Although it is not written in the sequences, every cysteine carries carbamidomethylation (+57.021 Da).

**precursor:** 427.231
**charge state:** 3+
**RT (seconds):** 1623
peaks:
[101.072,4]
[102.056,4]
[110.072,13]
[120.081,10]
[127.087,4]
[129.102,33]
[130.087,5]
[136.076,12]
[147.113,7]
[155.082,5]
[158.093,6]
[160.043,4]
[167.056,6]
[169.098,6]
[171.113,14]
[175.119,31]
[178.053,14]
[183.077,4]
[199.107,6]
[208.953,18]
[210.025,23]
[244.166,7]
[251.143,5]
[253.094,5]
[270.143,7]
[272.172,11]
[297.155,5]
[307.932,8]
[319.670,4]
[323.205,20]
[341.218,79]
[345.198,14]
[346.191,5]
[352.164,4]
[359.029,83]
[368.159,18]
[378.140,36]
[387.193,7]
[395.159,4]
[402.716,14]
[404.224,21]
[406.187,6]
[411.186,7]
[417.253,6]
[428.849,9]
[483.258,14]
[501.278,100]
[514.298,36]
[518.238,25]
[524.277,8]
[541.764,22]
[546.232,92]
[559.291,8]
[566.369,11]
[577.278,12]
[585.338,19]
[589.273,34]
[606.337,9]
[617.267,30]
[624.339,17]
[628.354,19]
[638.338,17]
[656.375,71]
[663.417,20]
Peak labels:
y1 +R: 175.119
y4 +GAT: 404.224
y5 +P: 501.278
y5(2+): 251.143
y6 +H: 638.338
y6(2+): 319.670
y9(2+) +VID: 483.258
y1-NH3: 158.093
y4-NH3: 387.193
y10-NH3(2+): 524.277
b3-H2O: 297.155
b6-H2O: 624.339
a1: 101.072
immonium H: 110.072
Candidates, best first:
1. QSVVIDHPGATR: probable, 90%
Formula: C54H90N18O18; Monoisotopic mass: 1278.6680 Da; Share of listed intensity explained: 21%; Taxon: Chlamydomonas reinhardtii

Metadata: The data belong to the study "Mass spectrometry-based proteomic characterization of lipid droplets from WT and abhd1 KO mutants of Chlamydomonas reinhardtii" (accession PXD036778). Taxonomy: Chlamydomonas reinhardtii. Conditions of this sample: material: isolated lipid droplets; treatment: nitrogen starvation; genotype: abhd1-1 knockout. Digested with trypsin. What were the spectra measured on? Q Exactive HF.